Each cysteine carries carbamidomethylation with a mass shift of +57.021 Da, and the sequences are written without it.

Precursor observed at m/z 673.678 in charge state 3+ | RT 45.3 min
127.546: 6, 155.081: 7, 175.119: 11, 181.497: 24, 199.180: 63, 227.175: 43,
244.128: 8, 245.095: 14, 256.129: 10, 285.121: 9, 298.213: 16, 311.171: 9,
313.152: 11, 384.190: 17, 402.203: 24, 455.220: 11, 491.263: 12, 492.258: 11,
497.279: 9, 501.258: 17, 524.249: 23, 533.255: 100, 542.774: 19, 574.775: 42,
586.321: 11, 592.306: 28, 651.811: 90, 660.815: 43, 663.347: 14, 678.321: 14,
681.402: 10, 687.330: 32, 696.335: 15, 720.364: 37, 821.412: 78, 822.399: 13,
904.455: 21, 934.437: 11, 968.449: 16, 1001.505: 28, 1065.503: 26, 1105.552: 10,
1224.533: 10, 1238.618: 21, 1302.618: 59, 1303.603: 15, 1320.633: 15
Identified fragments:
175.119 → y1 +R
491.263 → y5
592.306 → y6 +T
663.347 → y7 +A
720.364 → y8 +G
821.412 → y9 +T
968.449 → y10 +M[Oxidation]
1065.503 → y11 +P
533.255 → y11^2
1320.633 → y14 +PGT
660.815 → y14^2
696.335 → y15^2 +A
227.175 → b2 +LL
298.213 → b3 +A
402.203 → y9-H2O^2
904.455 → y10-CH4SO
1001.505 → y11-CH4SO
501.258 → y11-CH4SO^2
524.249 → y11-H2O^2
574.775 → y12-H2O^2
1302.618 → y14-H2O
1303.603 → y14-NH3
651.811 → y14-H2O^2
687.330 → y15-H2O^2
681.402 → b8-H2O
199.180 → a2
155.081 → int PG
244.128 → int GSV
245.095 → int PM[Oxidation]
256.129 → int PGT
Peptide matches:
* LLASGSVAPGTPM[Oxidation]TGATSSAAR (confidence 0.99)
Calculated monoisotopic mass: 2018.0103 Da
Intensity explained: 81%
Bond coverage: 12 of 21
Protein match: Myb family DNA-binding domain-containing protein (TGME49_275480, S8GDA5)
Protein's organism: Toxoplasma gondii
Residues whose order the peaks leave open: S4-V7, P9-T11, S18-A21

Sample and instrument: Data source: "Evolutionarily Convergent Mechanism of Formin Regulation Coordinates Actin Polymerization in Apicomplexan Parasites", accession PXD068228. Taxon: Toxoplasma gondii ME49. The study asks how formin 1 (FRM1) in Toxoplasma gondii is positioned at the parasite apex and regulated during the switch from intracellular replication to motility. Proteins bound to beads, likely co-purifying with FRM1, were identified by mass spectrometry; this revealed a complex with a protein methyltransferase. Sample details: strain: ME49; extract: in-gel tryptic digest. Protease: trypsin. The data come from Orbitrap Eclipse.